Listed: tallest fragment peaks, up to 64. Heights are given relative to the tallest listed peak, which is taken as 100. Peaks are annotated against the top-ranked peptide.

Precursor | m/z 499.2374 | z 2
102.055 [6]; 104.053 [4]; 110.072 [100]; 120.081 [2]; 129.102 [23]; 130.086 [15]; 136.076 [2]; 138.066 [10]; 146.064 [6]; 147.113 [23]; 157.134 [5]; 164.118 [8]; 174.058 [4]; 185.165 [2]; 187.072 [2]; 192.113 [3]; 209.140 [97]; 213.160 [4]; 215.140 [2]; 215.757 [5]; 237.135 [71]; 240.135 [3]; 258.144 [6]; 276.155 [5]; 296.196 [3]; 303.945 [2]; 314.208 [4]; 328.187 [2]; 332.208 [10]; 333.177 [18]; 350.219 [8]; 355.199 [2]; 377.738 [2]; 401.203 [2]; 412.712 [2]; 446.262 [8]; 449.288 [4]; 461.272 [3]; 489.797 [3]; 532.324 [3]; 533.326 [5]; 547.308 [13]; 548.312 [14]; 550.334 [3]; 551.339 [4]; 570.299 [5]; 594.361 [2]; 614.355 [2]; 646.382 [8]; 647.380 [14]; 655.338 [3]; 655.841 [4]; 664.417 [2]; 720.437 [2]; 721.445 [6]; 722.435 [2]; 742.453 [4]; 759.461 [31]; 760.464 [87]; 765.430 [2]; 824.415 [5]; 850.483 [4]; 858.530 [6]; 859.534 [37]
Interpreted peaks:
ion	m/z
y1 +K	147.113
y5	594.361
y6++ +D	355.199
y7 +D	824.415
y7++	412.712
b1 +[Acetyl]-M	174.058
y1-H2O	129.102
y1-NH3	130.086
a1	146.064
imm(M)	104.053
imm(F)	120.081
Top hit: [Acetyl]-MDDKAFTK
Match confidence: probable
Formula: C43H68N10O15S; Error: +1.6 ppm; From protein: Serine/threonine-protein phosphatase 2A catalytic subunit beta isoform (Ppp2cb, P62715); Precursor neutral mass: 996.460 Da
Likely interfering peptide: HVLVTLGEK/2 at m/z 498.30, with b2 237.135, y2 276.155, y3 333.177, b3 350.219, y4 446.262, b4 449.288, y5 547.308, b5 550.334, y6 646.382, b7 720.437, y7 759.461, y8 858.530

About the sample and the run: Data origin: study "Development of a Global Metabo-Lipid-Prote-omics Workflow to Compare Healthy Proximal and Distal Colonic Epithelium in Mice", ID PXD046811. Species of origin: Mus musculus. Sample details: genotype: wild type; health: healthy. The proteins had been digested by trypsin. Instrument used: Q Exactive HF-X. Fragmentation used: HCD.